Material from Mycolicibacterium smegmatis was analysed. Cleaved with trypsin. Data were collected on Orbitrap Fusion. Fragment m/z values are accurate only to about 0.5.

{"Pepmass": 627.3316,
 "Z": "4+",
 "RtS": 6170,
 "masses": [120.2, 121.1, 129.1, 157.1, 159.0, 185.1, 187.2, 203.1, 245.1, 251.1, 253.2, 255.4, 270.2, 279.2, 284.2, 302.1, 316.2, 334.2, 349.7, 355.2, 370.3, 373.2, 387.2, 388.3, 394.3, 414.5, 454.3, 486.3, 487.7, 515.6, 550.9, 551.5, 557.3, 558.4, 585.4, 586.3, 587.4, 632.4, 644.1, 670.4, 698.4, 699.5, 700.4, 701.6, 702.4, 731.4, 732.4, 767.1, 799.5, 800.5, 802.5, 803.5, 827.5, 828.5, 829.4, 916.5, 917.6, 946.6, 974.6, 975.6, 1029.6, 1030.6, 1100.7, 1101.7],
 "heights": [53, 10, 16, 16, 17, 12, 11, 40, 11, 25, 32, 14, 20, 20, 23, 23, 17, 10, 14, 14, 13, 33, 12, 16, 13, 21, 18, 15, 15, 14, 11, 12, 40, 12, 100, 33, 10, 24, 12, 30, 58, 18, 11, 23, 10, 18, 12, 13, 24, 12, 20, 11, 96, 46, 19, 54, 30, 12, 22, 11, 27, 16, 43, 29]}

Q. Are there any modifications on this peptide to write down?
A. None to report.

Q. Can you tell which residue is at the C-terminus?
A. That is lysine (K).

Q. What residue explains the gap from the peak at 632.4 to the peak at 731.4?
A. With a residue mass of 99.1, valine (V) matches the gap of 99.0.

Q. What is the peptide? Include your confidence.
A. IRPSMLEFMDSVAINAVEDKLK (secure)

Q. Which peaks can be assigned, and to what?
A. 120.2 (F immonium), 129.1 (y1-H2O), 270.2 (b2), 349.7 (b6²⁺), 388.3 (y3), 414.5 (b7²⁺), 454.3 (b4), 486.3 (y4-NH3), 515.6 (y9²⁺), 550.9 (y10²⁺), 585.4 (b5), 586.3 (b5 M+1), 632.4 (y5), 644.1 (y12²⁺), 670.4 (a6), 698.4 (b6), 699.5 (b6 M+1), 701.6 (y13²⁺), 731.4 (y6), 767.1 (y14²⁺), 799.5 (a7), 802.5 (y7), 803.5 (y7 M+1), 827.5 (b7), 828.5 (b7 M+1), 916.5 (y8), 917.6 (y8 M+1), 946.6 (a8), 974.6 (b8), 975.6 (b8 M+1), 1029.6 (y9), 1030.6 (y9 M+1), 1100.7 (y10), 1101.7 (y10 M+1)

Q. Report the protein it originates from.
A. Glycolate oxidase FAD-linked subunit (MSMEI_4909, I7FRG0), residues 243 to 264.

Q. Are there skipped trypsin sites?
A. The count is 1, after K20.